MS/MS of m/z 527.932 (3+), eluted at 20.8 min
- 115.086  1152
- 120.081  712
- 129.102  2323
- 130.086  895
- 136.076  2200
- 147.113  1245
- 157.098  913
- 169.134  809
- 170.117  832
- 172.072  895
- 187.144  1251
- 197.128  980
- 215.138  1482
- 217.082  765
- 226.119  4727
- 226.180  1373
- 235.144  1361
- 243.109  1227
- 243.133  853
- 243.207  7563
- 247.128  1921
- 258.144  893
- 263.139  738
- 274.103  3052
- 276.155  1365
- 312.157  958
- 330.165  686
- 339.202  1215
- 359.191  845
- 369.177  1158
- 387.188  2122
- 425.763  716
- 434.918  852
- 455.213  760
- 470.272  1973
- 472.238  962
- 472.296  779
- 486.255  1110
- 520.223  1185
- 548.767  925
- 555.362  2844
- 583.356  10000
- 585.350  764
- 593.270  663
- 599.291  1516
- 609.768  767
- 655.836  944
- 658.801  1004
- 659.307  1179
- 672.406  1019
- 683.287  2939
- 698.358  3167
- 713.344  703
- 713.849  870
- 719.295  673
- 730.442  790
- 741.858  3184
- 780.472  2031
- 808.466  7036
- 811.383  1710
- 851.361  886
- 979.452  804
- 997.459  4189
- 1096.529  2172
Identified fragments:
ion	m/z
y(1)	147.113
y(2)	276.155
y(4)	520.223
y(5)	683.287
y(6)	811.383
y(7)	997.459
y(8)	1096.529
y(8)^2+	548.767
y(10)^2+	655.836
y(11)^2+	713.344
y(12)^2+	741.858
b(2)	157.098
b(5)	486.255
y(1)-NH3	130.086
y(2)-H2O	258.144
y(3)-H2O	387.188
y(7)-H2O	979.452
a(2)	129.102
int. GDT	274.103
int. DTL-H2O	312.157
int. DTL	330.165
int. WKYD	593.270
Imm-Y	136.076
y(11)^2+ iso1	713.849
Candidate: VGDTLVWKYDEEK - secure, 99%
Mods: none
Matched intensity: 35%
Cleavages seen: 10 of 12
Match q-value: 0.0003
Residues whose order the peaks leave open: T4-L5, D10-E11

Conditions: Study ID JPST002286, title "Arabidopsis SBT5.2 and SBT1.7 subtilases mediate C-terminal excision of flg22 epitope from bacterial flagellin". Conditions of this sample: organism: Arabidopsis thaliana; strain: Columbia; material: native 2D gel piece of submerged culture medium; genotype: wild type; medium: B5 liquid medium with 1% sucrose; extract: in-gel Lys-C/trypsin digest. Peptides were generated by digestion with trypsin. Fragmentation: HCD; instrument: Q Exactive.